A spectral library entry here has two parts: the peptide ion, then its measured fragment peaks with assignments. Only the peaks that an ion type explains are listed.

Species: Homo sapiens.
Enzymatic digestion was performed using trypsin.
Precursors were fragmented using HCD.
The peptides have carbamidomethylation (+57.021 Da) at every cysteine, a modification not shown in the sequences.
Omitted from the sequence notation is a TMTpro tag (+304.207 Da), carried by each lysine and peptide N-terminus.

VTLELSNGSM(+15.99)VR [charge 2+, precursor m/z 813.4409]
158.092 | 2.71 = y1-NH3 / 175.119 | 19.95 = y1 / 257.160 | 3.26 = y2-NH3
274.187 | 6.46 = y2 / 305.215 | 11.75 = tag ion / 376.288 | 12.08 = a1
404.283 | 23.74 = b1 / 501.278 | 3.96 = y5-CH4SO / 505.331 | 9.20 = b2
618.414 | 7.24 = b3 / 702.351 | 5.13 = y7-CH4SO / 747.456 | 17.58 = b4
781.445 | 100.00 = parent-CH4SO++ / 815.434 | 13.56 = y8-CH4SO / 860.543 | 8.86 = b5
879.431 | 2.53 = y8 / 944.472 | 6.54 = y9-CH4SO / 947.575 | 4.94 = b6
1057.561 | 6.67 = y10-CH4SO / 1061.616 | 2.88 = b7 / 1158.608 | 25.32 = y11-CH4SO
1222.604 | 4.34 = y11 / 1433.755 | 2.86 = b11-H2O
Probability correct: 0.90

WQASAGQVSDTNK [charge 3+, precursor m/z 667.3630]
141.066 | 12.72 = AS-H2O internal / 159.076 | 22.25 = AS internal / 186.087 | 51.86 = GQ internal
203.066 | 14.44 = SD internal / 216.097 | 15.20 = TN internal / 217.082 | 16.99 = DT internal
257.125 | 19.06 = AGQ internal / 305.215 | 52.93 = tag ion / 451.320 | 100.00 = y1
463.299 | 14.00 = a1 / 491.294 | 73.97 = b1 / 548.339 | 13.75 = y2-NH3
565.363 | 72.90 = y2 / 591.357 | 9.14 = a2 / 619.351 | 93.80 = b2
662.393 | 10.06 = a3 / 690.389 | 81.01 = b3 / 749.426 | 9.91 = a4
759.410 | 36.04 = b4-H2O / 777.419 | 66.99 = b4 / 781.436 | 32.54 = y4
848.459 | 33.50 = b5 / 868.469 | 76.12 = y5 / 905.478 | 39.11 = b6
967.537 | 16.38 = y6 / 1005.539 | 12.43 = a7 / 1006.543 | 13.59 = a7 13C
1033.539 | 41.85 = b7
Probability correct: 0.99

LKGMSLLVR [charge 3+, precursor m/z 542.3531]
158.092 | 17.09 = y1-NH3 / 175.119 | 100.00 = y1 / 257.161 | 10.74 = y2-NH3
305.215 | 18.48 = tag ion / 390.303 | 16.21 = a1 / 418.300 | 32.46 = b1
519.835 | 12.28 = b4++ / 563.351 | 39.74 = b5++ / 604.380 | 14.15 = y8++
619.894 | 45.80 = b6++ / 676.435 | 29.50 = b7++ / 775.450 | 29.57 = y7
Probability correct: 0.99

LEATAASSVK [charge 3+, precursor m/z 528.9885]
115.087 | 2.45 = AA-CO internal / 143.082 | 3.01 = AA internal / 145.097 | 3.78 = AT-CO internal
147.076 | 2.29 = SS-CO internal / 155.081 | 8.96 = AT-H2O internal / 157.060 | 3.09 = SS-H2O internal
159.076 | 4.46 = AS internal / 159.113 | 10.88 = SV-CO internal / 173.092 | 4.09 = AT internal
175.071 | 3.48 = SS internal / 187.108 | 2.81 = SV internal / 275.699 | 1.87 = y2++
305.216 | 8.24 = tag ion / 390.305 | 3.33 = a1 / 418.300 | 20.61 = b1
451.322 | 100.00 = y1 / 519.346 | 1.90 = a2 / 547.343 | 40.99 = b2
550.390 | 32.89 = y2 / 590.386 | 3.49 = a3 / 618.380 | 44.19 = b3
637.422 | 22.45 = y3 / 691.430 | 3.68 = a4 / 701.417 | 60.21 = b4-H2O
706.443 | 2.34 = y4-H2O / 719.427 | 46.70 = b4 / 724.453 | 21.20 = y4
762.473 | 3.47 = a5 / 772.452 | 9.38 = b5-H2O / 777.481 | 2.30 = y5-H2O
790.464 | 29.91 = b5 / 795.492 | 5.49 = y5 / 861.501 | 8.31 = b6
930.526 | 3.80 = b7-H2O / 1017.554 | 5.52 = b8-H2O
Probability correct: 0.99

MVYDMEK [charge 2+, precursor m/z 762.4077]
305.216 | 62.60 = tag ion / 408.261 | 29.54 = a1 / 436.256 | 100.00 = b1
451.321 | 50.35 = y1 / 507.330 | 16.23 = a2 / 535.324 | 58.33 = b2
580.364 | 22.42 = y2 / 670.390 | 10.89 = a3 / 698.387 | 28.15 = b3
711.403 | 55.75 = y3 / 813.413 | 86.81 = b4 / 826.430 | 25.50 = y4
944.454 | 24.96 = b5 / 989.495 | 31.35 = y5 / 1045.500 | 8.24 = a6
1073.495 | 26.19 = b6 / 1088.557 | 24.00 = y6
Probability correct: 0.99

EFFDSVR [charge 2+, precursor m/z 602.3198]
112.087 | 7.67 = immonium R-NH3 / 120.081 | 27.27 = immonium F / 158.092 | 15.70 = y1-NH3
159.112 | 11.58 = SV-CO internal / 175.119 | 75.68 = y1 / 187.107 | 7.29 = SV internal
257.160 | 6.70 = y2-NH3 / 263.102 | 3.91 = FD internal / 274.187 | 6.58 = y2
305.215 | 11.21 = tag ion / 343.209 | 4.28 = y3-H2O / 344.192 | 4.97 = y3-NH3
361.219 | 100.00 = y3 / 406.262 | 3.99 = a1 / 410.171 | 5.60 = FFD internal
434.257 | 18.98 = b1 / 459.219 | 4.37 = y4-NH3 / 476.246 | 5.53 = y4
581.326 | 18.63 = b2 / 606.283 | 3.14 = y5-NH3 / 623.314 | 3.92 = y5
700.399 | 3.15 = a3 / 728.395 | 6.51 = b3 / 753.354 | 3.70 = y6-NH3
770.380 | 23.67 = y6 / 843.420 | 34.99 = b4 / 902.457 | 4.01 = a5
912.442 | 8.18 = b5-H2O / 930.450 | 15.04 = b5
Probability correct: 0.99